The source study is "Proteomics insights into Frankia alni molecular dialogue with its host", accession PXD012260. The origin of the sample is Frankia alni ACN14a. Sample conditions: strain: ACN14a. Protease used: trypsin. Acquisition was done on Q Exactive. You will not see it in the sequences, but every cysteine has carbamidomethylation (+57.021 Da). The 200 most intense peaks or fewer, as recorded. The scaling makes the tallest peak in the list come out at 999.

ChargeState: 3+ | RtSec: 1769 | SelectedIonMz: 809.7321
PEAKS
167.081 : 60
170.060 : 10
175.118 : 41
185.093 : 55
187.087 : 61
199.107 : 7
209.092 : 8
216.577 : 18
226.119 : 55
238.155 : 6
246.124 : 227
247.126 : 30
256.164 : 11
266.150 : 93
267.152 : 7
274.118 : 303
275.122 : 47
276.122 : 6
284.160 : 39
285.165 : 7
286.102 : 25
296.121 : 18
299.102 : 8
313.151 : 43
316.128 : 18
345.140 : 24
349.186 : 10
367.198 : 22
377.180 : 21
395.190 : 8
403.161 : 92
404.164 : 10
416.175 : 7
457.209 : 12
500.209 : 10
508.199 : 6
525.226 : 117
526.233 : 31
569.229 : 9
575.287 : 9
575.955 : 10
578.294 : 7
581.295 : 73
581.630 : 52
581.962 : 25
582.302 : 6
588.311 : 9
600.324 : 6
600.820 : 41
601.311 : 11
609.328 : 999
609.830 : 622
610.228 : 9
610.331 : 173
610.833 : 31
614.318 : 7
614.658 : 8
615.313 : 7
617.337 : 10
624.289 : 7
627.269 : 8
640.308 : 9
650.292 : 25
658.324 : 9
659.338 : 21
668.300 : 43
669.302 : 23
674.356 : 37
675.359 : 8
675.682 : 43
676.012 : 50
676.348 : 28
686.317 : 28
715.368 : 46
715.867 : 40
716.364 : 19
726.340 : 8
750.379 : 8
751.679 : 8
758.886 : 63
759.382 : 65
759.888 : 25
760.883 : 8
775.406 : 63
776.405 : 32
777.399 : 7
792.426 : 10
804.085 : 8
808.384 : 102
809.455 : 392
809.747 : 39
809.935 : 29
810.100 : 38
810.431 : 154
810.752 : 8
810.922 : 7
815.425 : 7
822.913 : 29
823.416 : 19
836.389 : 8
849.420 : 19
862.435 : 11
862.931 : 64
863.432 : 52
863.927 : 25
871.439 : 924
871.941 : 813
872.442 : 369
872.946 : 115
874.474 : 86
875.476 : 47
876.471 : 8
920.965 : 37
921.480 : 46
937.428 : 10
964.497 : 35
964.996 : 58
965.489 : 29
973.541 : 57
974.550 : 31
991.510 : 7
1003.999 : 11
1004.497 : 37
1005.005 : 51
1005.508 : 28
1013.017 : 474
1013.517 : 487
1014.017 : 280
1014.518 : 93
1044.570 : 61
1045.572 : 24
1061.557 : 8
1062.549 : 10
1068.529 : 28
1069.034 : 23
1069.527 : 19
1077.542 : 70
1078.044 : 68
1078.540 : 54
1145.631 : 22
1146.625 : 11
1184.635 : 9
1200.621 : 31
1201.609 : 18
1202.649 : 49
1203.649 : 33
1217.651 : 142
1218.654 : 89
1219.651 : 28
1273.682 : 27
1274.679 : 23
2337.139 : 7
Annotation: 167.081 (int(PS-H2O)); 175.118 (y1); 185.093 (int(PS)); 199.107 (int(PT)); 226.119 (int(PQ)); 246.124 (a2); 247.126 (a2 M+1); 266.150 (int(PAP)); 267.152 (int(PAP) M+1); 274.118 (b2); 275.122 (b2 M+1); 276.122 (b2 M+2); 284.160 (int(PSV)); 285.165 (int(PSV) M+1); 313.151 (int(PQS)); 316.128 (int(WE)); 403.161 (b3); 404.164 (b3 M+1); 500.209 (b4); 588.311 (y5); 600.324 (y11-H2O^2); 600.820 (y11-NH3^2); 609.328 (y11^2); 609.830 (y11^2 M+1); 610.331 (y11^2 M+2); 610.833 (y11^2 M+3); 658.324 (y12-NH3^2); 668.300 (b6-H2O); 669.302 (b6-H2O M+1); 675.682 (y19^3); 676.012 (y19^3 M+1); 676.348 (y19^3 M+2); 686.317 (b6); 715.368 (y13^2); 715.867 (y13^2 M+1); 716.364 (y13^2 M+2); 758.886 (y14^2); 759.382 (y14^2 M+1); 759.888 (y14^2 M+2); 822.913 (y15^2); 823.416 (y15^2 M+1); 862.435 (y16-H2O^2); 862.931 (y16-NH3^2); 863.432 (y16-NH3^2 M+1); 863.927 (y16-NH3^2 M+2); 871.439 (y16^2); 871.941 (y16^2 M+1); 872.442 (y16^2 M+2); 872.946 (y16^2 M+3); 964.497 (y18^2); 964.996 (y18^2 M+1); 965.489 (y18^2 M+2); 1004.497 (y19-NH3^2); 1005.005 (y19-NH3^2 M+1); 1005.508 (y19-NH3^2 M+2); 1013.017 (y19^2); 1013.517 (y19^2 M+1); 1014.017 (y19^2 M+2); 1014.518 (y19^2 M+3); 1068.529 (y20-H2O^2); 1069.034 (y20-H2O^2 M+1); 1069.527 (y20-H2O^2 M+2); 1077.542 (y20^2); 1078.044 (y20^2 M+1); 1078.540 (y20^2 M+2); 1200.621 (y11-NH3); 1217.651 (y11); 1218.654 (y11 M+1); 1219.651 (y11 M+2)
Top candidate: SWEPSVPQSPDPAPHRAPTTNR
Assignment confidence: almost certain, 99%
Mods: none | Molecular formula: C105H159N33O34 | Precursor error: +0.7 ppm | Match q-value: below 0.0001 | Protein: Bifunctional protein (Ribonuclease H/phosphoglycerate mutase) (FRAAL2221, Q0RNL6) | Position in protein: 159-180 | Stretches of unproven order: S1-W2, S5-V6, P10-D11, P12-A17, P18-N21